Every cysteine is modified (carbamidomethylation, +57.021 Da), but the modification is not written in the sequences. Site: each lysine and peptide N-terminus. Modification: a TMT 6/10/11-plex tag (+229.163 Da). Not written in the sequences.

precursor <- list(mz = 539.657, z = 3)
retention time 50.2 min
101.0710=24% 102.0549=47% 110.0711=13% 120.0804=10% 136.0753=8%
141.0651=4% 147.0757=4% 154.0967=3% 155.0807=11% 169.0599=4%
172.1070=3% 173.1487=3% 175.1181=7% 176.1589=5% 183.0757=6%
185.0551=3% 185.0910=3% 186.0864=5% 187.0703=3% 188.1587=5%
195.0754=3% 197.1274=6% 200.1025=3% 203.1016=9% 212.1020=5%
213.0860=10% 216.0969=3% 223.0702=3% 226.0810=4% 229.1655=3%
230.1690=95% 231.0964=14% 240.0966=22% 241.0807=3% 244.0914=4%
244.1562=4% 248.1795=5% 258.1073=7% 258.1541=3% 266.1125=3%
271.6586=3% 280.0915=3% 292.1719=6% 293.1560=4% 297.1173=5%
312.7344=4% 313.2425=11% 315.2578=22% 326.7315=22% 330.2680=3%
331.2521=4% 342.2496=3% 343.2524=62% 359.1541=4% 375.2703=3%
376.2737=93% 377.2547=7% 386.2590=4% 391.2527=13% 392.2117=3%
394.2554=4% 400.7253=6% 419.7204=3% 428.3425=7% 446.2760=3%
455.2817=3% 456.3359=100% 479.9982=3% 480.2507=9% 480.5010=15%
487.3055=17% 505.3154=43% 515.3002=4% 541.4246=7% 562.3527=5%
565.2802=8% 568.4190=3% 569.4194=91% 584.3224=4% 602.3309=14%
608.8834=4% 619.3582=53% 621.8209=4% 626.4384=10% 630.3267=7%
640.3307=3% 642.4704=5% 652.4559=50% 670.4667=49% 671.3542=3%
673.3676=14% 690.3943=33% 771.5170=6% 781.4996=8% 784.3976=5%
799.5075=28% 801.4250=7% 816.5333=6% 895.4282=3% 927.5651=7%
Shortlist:
1. IILTEQANEK - confident
Formula: C66[13C]8H127N15[15N]2O22
Theoretical neutral mass: 1615.9551 Da
Intensity explained: 75%
Bond coverage: 9 of 9
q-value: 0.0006
Fragment ions: 101.0710 (Imm-Q), 102.0549 (Imm-E), 172.1070 (int(QA-28)), 186.0864 (int(AN)), 200.1025 (int(QA)), 203.1016 (int(TE-28)), 213.0860 (int(TE-18)), 216.0969 (int(NE-28)), 226.0810 (int(NE-18)), 230.1690 (tag ion), 231.0964 (int(TE)), 240.0966 (int(EQ-18)), 244.0914 (int(NE)), 244.1562 (y2-18^2), 258.1073 (int(EQ)), 315.2578 (a1), 343.2524 (b1), 359.1541 (int(TEQ)), 376.2737 (y1), 400.7253 (y5-18^2), 428.3425 (a2), 456.3359 (b2), 487.3055 (y2-18), 505.3154 (y2), 541.4246 (a3), 569.4194 (b3), 602.3309 (y3-17), 619.3582 (y3), 642.4704 (a4), 652.4559 (b4-18), 670.4667 (b4), 673.3676 (y4-17), 690.3943 (y4), 771.5170 (a5), 781.4996 (b5-18), 799.5075 (b5), 801.4250 (y5-17), 927.5651 (b6)

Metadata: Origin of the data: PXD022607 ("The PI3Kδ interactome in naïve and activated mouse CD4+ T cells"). Species sampled: Mus musculus. Affinity purification of biotin-tagged PI3K p110δ from primary mouse CD4+ T cells, compared with control purifications from BirA-only mice, identifies the p110δ interactome. Purifications from unstimulated and TCR-stimulated cells were compared, and the interactome of naïve CD4+ T cells was compared with that of IL-2-expanded T cell blasts. Three independent experiments were TMT10plex-labelled and pooled. Recorded for this sample: material: CD4+ T cell blasts; extract: streptavidin affinity purification; mixed: p110δ-AviTag vs control pull-down, unstimulated vs TCR-stimulated. The proteins underwent trypsin digestion. Instrument: Q Exactive Plus (fragmentation by HCD).